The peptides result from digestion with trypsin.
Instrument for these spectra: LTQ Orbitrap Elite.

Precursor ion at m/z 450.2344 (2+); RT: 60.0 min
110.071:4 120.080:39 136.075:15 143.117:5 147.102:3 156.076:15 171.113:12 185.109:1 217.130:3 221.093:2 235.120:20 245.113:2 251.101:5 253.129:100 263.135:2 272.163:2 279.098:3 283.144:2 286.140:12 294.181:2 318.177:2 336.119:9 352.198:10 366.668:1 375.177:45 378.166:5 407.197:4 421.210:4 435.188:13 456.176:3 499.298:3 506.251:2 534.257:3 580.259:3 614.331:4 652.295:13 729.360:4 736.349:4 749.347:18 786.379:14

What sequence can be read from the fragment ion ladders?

Neutral mass 898.454 Da (precursor m/z 450.2344, 2+).

y series | from C-terminus | start H2O + H+ (19.018):
y1 156.076: +137.058 = H
y2 253.129: +97.053 = P
y3 352.198: +99.069 = V
y5 614.331: +262.133 = maybe V + Y; order not shown
y6 729.360: +115.029 = D
y7 786.379: +57.019 = G
The whole peptide (MH+) lies 113.08 above the last y ion, matching L/I

We read the b series from the N-terminus, starting from a proton (1.007):
b2 171.113: +170.106 = maybe A + V, or G + L/I; order not shown
b3 286.140: +115.027 = D

Putting the steps together: LGD<gap 262.133>VPH. This is not a full sequence. Any L could be I.

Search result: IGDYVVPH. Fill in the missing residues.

YV weighs 262.132, for the gap of 262.133.
Total: 898.455 Da calculated, 898.454 Da from the precursor.

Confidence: confident
Ion assignments: 156.08 (y1); 253.13 (y2); 352.20 (y3); 614.33 (y5); 729.36 (y6); 786.38 (y7); 171.11 (b2); 286.14 (b3); 235.12 (y2-H2O); 143.12 (a2); 251.10 (int(DY-CO)); 279.10 (int(DY)); 336.12 (int(GDY)); 378.17 (int(DYV)); 435.19 (int(GDYV)); 110.07 (imm(H)); 136.08 (imm(Y))